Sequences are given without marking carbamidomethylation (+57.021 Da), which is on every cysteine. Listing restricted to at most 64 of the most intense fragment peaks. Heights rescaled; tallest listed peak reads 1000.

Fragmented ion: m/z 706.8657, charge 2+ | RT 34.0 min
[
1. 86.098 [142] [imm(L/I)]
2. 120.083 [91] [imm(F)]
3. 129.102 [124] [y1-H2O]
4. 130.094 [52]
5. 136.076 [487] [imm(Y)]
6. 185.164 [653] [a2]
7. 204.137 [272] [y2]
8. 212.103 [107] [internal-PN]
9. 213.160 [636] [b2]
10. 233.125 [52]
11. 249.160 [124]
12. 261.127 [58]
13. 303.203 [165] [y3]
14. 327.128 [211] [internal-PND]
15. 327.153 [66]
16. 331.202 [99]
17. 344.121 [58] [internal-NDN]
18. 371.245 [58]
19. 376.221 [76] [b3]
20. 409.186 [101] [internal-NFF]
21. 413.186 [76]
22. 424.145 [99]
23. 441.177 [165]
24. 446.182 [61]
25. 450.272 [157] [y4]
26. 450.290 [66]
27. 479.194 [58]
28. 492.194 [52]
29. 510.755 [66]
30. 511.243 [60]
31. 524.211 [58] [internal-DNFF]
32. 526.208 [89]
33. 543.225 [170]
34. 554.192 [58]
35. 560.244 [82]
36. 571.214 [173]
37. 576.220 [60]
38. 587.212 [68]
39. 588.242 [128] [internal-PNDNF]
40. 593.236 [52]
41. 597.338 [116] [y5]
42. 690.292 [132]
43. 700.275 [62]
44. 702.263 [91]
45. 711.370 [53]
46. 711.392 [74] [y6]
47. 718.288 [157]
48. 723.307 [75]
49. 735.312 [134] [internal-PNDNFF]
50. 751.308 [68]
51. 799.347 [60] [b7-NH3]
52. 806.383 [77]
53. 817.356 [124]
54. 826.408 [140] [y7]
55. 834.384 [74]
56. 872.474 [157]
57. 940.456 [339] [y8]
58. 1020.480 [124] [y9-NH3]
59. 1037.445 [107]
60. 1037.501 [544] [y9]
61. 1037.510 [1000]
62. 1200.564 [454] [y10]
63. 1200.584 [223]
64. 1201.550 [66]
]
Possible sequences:
#1 VLYPNDNFFVGK	0.99
Formula: C68H97N15O18
Monoisotopic mass: 1411.7136 Da
Explained intensity: 55%
Cleavages seen: 9 of 11
Source protein: Alpha-1,4 glucan phosphorylase (MS3_00004566, A0A095AGK7)
Position in protein: 277-288
Organism: Schistosoma haematobium
Precursor neutral mass: 1411.717 Da
Order not shown by the fragments: V1-L2, G11-K12

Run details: Organism: Schistosoma haematobium. Sample details: run type: fraction series; strain: Egyptian strain; extract: OFFGEL fraction, trypsin digest; fraction: 11. The proteins were cleaved with trypsin. The instrument was TripleTOF 5600.